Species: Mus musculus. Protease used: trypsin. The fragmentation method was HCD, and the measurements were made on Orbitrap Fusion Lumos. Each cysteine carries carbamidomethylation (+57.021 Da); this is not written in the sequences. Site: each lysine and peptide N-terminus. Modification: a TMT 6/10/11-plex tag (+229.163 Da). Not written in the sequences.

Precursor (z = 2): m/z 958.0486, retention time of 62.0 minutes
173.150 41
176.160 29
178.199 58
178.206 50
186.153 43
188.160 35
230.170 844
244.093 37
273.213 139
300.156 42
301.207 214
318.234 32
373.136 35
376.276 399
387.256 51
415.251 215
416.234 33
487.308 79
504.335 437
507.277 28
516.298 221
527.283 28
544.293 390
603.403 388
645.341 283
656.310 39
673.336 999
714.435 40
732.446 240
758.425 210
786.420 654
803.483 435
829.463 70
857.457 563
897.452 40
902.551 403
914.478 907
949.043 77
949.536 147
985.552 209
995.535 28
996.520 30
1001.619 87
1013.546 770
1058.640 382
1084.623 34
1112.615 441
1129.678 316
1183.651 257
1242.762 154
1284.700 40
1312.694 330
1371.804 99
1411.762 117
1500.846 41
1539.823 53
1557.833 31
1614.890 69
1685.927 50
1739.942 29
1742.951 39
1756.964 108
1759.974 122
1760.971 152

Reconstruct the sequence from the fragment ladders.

Precursor m/z 958.0486 at 2+ works out to 1914.083 Da neutral mass.

The y series goes from the C-terminus, and its starting value is water plus a proton (19.018):
y1 376.276: +357.258 = K(+229.16)
y2 504.335: +128.059 = Q
y3 603.403: +99.068 = V
y4 732.446: +129.043 = E
y5 803.483: +71.037 = A
y6 902.551: +99.068 = V
y7 1001.619: +99.068 = V
y8 1058.640: +57.021 = G
y9 1129.678: +71.038 = A
y10 1242.762: +113.084 = L/I
y11 1371.804: +129.042 = E
y12 1500.846: +129.042 = E
y13 1614.890: +114.044 = N
The whole peptide (MH+) lies 300.20 above the last y ion, matching A with the terminal +229.16

Reading the b ions from the N-terminus, with a proton (1.007) as the start:
b1 301.207: +300.200 = A with the terminal +229.16
b2 415.251: +114.044 = N
b3 544.293: +129.042 = E
b4 673.336: +129.043 = E
b5 786.420: +113.084 = L/I
b6 857.457: +71.037 = A
b7 914.478: +57.021 = G
b8 1013.546: +99.068 = V
b9 1112.615: +99.069 = V
b10 1183.651: +71.036 = A
b11 1312.694: +129.043 = E
b12 1411.762: +99.068 = V
b13 1539.823: +128.061 = Q
From: last b ion; to: whole peptide (MH+ - H2O); difference: 357.26 = K(+229.16)

The match is ANEELAGVVAEVQK (calculated mass 1914.083 Da). The steps do not tell L from I, so the letters chosen there are not shown by the ladders.

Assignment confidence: 0.99
Explained peaks: 230.17 (intact tag); 244.09 (internal NE); 273.21 (a1); 300.16 (internal VAE); 301.21 (b1); 373.14 (internal NEE); 376.28 (y1); 387.26 (a2); 415.25 (b2); 487.31 (y2-NH3); 504.34 (y2); 516.30 (a3); 544.29 (b3); 603.40 (y3); 645.34 (a4); 656.31 (b4-NH3); 673.34 (b4); 714.44 (y4-H2O); 732.45 (y4); 758.43 (a5); 786.42 (b5); 803.48 (y5); 829.46 (a6); 857.46 (b6); 897.45 (b7-NH3); 902.55 (y6); 914.48 (b7); 949.04 (p-H2O^2); 949.54 (p-NH3^2); 985.55 (a8); 995.54 (b8-H2O); 996.52 (b8-NH3); 1001.62 (y7); 1013.55 (b8); 1058.64 (y8); 1084.62 (a9); 1112.62 (b9); 1129.68 (y9); 1183.65 (b10); 1242.76 (y10); 1284.70 (a11); 1312.69 (b11); 1371.80 (y11); 1411.76 (b12); 1500.85 (y12); 1539.82 (b13); 1614.89 (y13)